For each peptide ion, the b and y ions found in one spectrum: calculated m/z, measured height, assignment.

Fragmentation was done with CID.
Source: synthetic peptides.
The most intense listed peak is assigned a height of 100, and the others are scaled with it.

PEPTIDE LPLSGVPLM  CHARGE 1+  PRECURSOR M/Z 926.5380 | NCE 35
263.142 1 y2
324.228 1 b3
360.195 10 y3
411.260 2 b4
459.264 1 y4
468.282 5 b5
516.285 1 y5
567.350 100 b6
603.317 1 y6
664.403 2 b7
716.401 1 y7
777.487 16 b8
813.454 2 y8

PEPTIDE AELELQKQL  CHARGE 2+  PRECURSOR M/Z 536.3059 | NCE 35
201.087 14 b2
260.160 7 y2
314.171 7 b3
315.203 1 y5²⁺
388.255 18 y3
406.729 5 b7²⁺
436.266 12 y7²⁺
443.214 12 b4
470.759 100 b8²⁺
500.787 1 y8²⁺
516.314 13 y4
556.298 10 b5
629.398 17 y5
684.356 23 b6
758.441 12 y6
812.451 24 b7
871.525 13 y7
940.510 18 b8
1000.567 1 y8

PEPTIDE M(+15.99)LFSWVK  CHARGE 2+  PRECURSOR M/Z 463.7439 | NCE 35
147.113 3 y1
246.181 4 y2
261.127 17 b2
333.684 1 y5²⁺
390.226 1 y6²⁺
408.195 10 b3
432.261 100 y3
495.227 1 b4
519.293 17 y4
666.361 60 y5
681.307 1 b5
779.445 4 y6
780.375 7 b6

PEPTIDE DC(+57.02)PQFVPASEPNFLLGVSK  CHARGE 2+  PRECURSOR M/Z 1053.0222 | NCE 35
333.213 1 y3
373.118 2 b3
390.235 1 y4
487.787 1 y9²⁺
501.176 1 b4
503.319 1 y5
552.308 1 y10²⁺
616.403 1 y6
631.343 1 y12²⁺
648.245 7 b5
729.404 3 y14²⁺
747.313 35 b6
763.471 1 y7
802.938 1 y15²⁺
844.366 1 b7
877.514 1 y8
974.567 6 y9
1002.435 2 b9
1103.609 3 y10
1131.478 3 b10
1190.642 3 y11
1261.679 1 y12
1358.731 100 y13
1457.800 10 y14
1489.642 1 b13
1602.726 1 b14
1604.868 2 y15
1715.810 2 b15
1732.927 1 y16
1772.831 1 b16
1829.980 1 y17
1871.900 1 b17
1958.932 1 b18

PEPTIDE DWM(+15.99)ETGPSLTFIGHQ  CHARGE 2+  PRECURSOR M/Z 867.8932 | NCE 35
284.135 3 y2
302.114 2 b2
341.157 19 y3
408.224 1 y7²⁺
449.149 10 b3
454.241 12 y4
500.267 1 y9²⁺
528.777 1 y10²⁺
578.192 12 b4
579.301 3 y11²⁺
601.309 26 y5
679.239 27 b5
702.357 46 y6
717.340 37 y13²⁺
736.261 21 b6
794.859 11 b14²⁺
810.380 12 y14²⁺
815.441 18 y7
833.313 2 b7
902.473 8 y8
920.345 4 b8
999.526 82 y9
1033.430 16 b9
1056.547 100 y10
1134.477 13 b10
1157.595 41 y11
1281.546 7 b11
1286.638 24 y12
1394.630 27 b12
1433.673 4 y13
1451.651 2 b13
1588.710 3 b14

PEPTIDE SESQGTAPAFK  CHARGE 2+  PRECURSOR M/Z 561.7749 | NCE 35
217.082 24 b2
267.158 1 y5²⁺
294.181 6 y2
304.114 7 b3
346.192 1 y7²⁺
365.218 2 y3
410.222 4 y8²⁺
432.173 17 b4
453.738 38 y9²⁺
462.271 53 y4
489.194 5 b5
518.259 2 y10²⁺
533.308 30 y5
590.242 8 b6
634.356 19 y6
661.279 14 b7
691.377 100 y7
758.332 1 b8
819.436 13 y8
829.369 5 b9
906.468 40 y9
976.437 8 b10
1035.510 1 y10

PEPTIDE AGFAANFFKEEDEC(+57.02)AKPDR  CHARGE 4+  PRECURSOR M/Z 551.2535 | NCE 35
175.119 1 y1
194.103 1 y3²⁺
258.150 1 y4²⁺
276.134 8 b3
290.146 1 y2
292.473 1 y7³⁺
293.669 1 y5²⁺
347.171 6 b4
373.684 1 y6²⁺
387.199 1 y3
418.208 2 b5
438.206 6 y7²⁺
459.542 3 y11³⁺
477.745 1 b9²⁺
495.719 2 y8²⁺
508.565 5 y12³⁺
515.294 4 y4
532.251 4 b6
542.267 8 b10²⁺
557.587 1 y13³⁺
586.331 1 y5
595.602 20 y14³⁺
605.938 1 b16³⁺
606.788 2 b11²⁺
624.762 5 y10²⁺
638.289 1 b17³⁺
664.301 3 b12²⁺
679.320 1 b7
688.809 2 y11²⁺
691.983 100 y17³⁺
746.361 1 y6
762.343 2 y12²⁺
808.838 1 b14²⁺
826.388 1 b8
875.404 1 y7
908.404 1 b16²⁺
928.418 1 y15²⁺
954.483 1 b9
963.936 1 y16²⁺
1014.444 1 b18²⁺
1065.981 1 y18²⁺

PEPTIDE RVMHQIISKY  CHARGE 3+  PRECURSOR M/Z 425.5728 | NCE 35
128.592 1 b2²⁺
155.592 1 y2²⁺
194.112 1 b3²⁺
255.650 2 y4²⁺
256.177 2 b2
387.217 24 b3
397.208 22 y3
439.755 20 b7²⁺
510.271 53 y8²⁺
510.292 53 y4
524.276 100 b4
547.319 20 b9²⁺
559.805 1 y9²⁺
623.376 38 y5
652.335 13 b5
751.435 5 y6
765.419 8 b6
878.503 12 b7
888.494 1 y7
965.535 4 b8
1019.534 1 y8

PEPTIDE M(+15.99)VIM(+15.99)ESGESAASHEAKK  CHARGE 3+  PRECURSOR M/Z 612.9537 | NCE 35
238.147 1 y4²⁺
247.111 7 b2
275.208 1 y2
346.245 1 y3
360.195 8 b3
421.230 1 y8²⁺
464.746 3 y9²⁺
475.287 1 y4
507.231 2 b4
529.267 1 y10²⁺
557.778 4 y11²⁺
601.294 15 y12²⁺
636.273 1 b5
665.815 12 y13²⁺
681.787 1 b13²⁺
699.378 3 y6
723.305 1 b6
739.333 44 y14²⁺
746.308 2 b14²⁺
770.416 2 y7
780.327 3 b7
781.827 1 b15²⁺
795.875 100 y15²⁺
841.453 1 y8
845.409 8 y16²⁺
845.874 8 b16²⁺
909.369 1 b8
928.485 1 y9
996.401 1 b9
1057.527 1 y10
1067.438 1 b10
1114.549 1 y11
1138.475 1 b11
1201.581 1 y12
1330.623 1 y13
1491.609 1 b14
1562.646 1 b15

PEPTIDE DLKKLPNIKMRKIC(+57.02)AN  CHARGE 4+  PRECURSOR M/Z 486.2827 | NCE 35
179.110 1 b3²⁺
200.136 1 b5³⁺
204.098 2 y2
229.118 10 b2
243.158 4 b4²⁺
270.501 1 b7³⁺
298.155 1 y7³⁺
299.700 2 b5²⁺
303.157 1 y5²⁺
308.196 1 b8³⁺
348.226 2 b6²⁺
350.894 1 b9³⁺
357.213 5 b3
364.129 3 y3
378.548 2 y9³⁺
394.574 3 b10³⁺
446.608 19 b11³⁺
446.728 19 y7²⁺
448.913 40 y11³⁺
461.790 6 b8²⁺
510.776 7 y8²⁺
529.306 24 y13³⁺
572.004 100 y14³⁺
580.344 21 b14³⁺
591.357 2 b10²⁺
598.392 20 b5
604.023 72 b15³⁺
605.308 30 y5
624.339 10 y10²⁺
669.408 1 b11²⁺
672.866 14 y11²⁺
695.445 1 b6
729.408 9 y12²⁺
733.455 2 b12²⁺
761.409 2 y6
789.997 1 b13²⁺
793.455 5 y13²⁺
809.488 1 b7
892.449 1 y7
905.531 1 b15²⁺
1050.667 1 b9